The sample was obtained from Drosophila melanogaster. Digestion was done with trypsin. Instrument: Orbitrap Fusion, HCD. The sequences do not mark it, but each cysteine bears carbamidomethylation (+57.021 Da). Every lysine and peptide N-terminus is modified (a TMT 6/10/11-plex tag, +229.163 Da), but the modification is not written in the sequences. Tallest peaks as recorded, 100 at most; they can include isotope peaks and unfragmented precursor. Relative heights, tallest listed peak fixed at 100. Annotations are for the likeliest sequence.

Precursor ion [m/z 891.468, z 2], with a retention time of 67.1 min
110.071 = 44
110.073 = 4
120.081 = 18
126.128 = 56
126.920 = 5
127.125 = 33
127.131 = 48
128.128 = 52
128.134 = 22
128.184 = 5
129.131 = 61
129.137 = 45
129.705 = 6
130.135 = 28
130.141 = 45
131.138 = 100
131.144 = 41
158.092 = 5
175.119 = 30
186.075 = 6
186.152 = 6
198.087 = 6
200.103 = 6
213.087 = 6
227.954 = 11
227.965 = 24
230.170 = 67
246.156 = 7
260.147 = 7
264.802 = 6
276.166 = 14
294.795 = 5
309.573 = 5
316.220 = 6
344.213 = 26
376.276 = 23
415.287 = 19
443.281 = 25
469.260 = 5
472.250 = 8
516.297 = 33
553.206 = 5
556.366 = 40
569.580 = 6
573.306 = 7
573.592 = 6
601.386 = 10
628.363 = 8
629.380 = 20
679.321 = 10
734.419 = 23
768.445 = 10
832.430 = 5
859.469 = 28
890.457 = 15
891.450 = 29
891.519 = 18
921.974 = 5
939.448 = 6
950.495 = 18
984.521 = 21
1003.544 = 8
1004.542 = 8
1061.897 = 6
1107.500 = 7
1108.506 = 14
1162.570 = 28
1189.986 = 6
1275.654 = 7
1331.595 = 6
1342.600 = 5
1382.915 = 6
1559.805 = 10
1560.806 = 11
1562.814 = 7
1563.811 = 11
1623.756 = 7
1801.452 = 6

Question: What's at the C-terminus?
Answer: R = arginine.

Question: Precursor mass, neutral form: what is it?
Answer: 1780.921 Da, from (m/z − 1.00728) × 2.

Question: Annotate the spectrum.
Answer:
y_1	175.119
y_2	276.166
b_1	344.213
b_2	443.281
b_3	556.366
b_5	768.445
b_7	984.521
y_1-NH3	158.092
y_6-CH4SO	734.419
y_8-CH4SO	950.495
y_10-CH4SO	1162.570
y_11-CH4SO	1275.654
a_1	316.220
a_2	415.287
p-CH4SO++	859.469
whole tag	230.170
reporter	126.128
reporter	127.125
reporter	127.131
reporter	128.128
reporter	128.134
reporter	129.131
reporter	129.137
reporter	130.135
reporter	130.141
reporter	131.138
reporter	131.144

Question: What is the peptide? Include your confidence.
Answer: NVLPDTDVLYM(ox)TR 0.99

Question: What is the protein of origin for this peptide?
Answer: Multifunctional protein r (r, P05990), residues 2129 to 2141; the same sequence is also encoded elsewhere (other genes: 1).

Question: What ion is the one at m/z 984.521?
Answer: The ion b_7 gives the peak at m/z 984.521; it corresponds to the first 7 residues (NVLPDTD), charge 1+.

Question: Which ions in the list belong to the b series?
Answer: b1, b2, b3, b5 and b7.